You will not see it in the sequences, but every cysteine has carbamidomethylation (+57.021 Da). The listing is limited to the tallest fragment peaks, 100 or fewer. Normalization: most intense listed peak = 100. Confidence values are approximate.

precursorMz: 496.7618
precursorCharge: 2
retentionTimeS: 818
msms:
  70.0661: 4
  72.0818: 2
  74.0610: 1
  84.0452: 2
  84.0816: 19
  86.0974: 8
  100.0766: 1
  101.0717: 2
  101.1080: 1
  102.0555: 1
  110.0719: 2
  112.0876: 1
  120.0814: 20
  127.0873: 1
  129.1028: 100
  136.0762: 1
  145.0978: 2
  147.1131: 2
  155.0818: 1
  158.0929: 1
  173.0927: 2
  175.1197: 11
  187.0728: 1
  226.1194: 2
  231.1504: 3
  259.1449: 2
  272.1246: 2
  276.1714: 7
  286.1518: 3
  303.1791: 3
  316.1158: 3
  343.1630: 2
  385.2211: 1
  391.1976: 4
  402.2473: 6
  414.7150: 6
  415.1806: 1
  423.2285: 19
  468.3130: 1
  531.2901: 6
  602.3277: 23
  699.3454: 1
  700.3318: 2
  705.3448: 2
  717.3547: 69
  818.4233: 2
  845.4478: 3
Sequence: FKDAEVQR
Probability correct: 99%
Calculated mass: 991.5087 Da
Precursor error: +0.4 ppm
Matched intensity: 61%
Bonds covered: 7 of 7
Source protein: Iron-sulfur cluster biogenesis chaperone, mitochondrial (FUG_LOCUS356128, A0A2H3G1T1)
Protein positions: 121-128
Observed mass: 991.509 Da
Residues whose order the peaks leave open: none
What each peak is:
175.12 → y1+
303.18 → y2+
402.25 → y3+
531.29 → y4+
602.33 → y5+
717.35 → y6+
845.45 → y7+
423.23 → y7++
276.17 → b2+
391.20 → b3+
158.09 → y1-NH3+
286.15 → y2-NH3+
385.22 → y3-NH3+
699.35 → y6-H2O+
700.33 → y6-NH3+
414.72 → y7-NH3++
259.14 → b2-NH3+
187.07 → int DA
316.12 → int DAE
415.18 → int DAEV
72.08 → Imm-V
84.05 → Imm-E-H2O
84.08 → Imm-K-NH3
101.07 → Imm-Q
101.11 → Imm-K
102.06 → Imm-E
112.09 → Imm-R-NH3
120.08 → Imm-F

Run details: The sample analysed here came from Fusarium graminearum. Conditions of this sample: extract: stress granule-enriched fraction. Protein cleavage by trypsin. Instrument of acquisition: Q Exactive.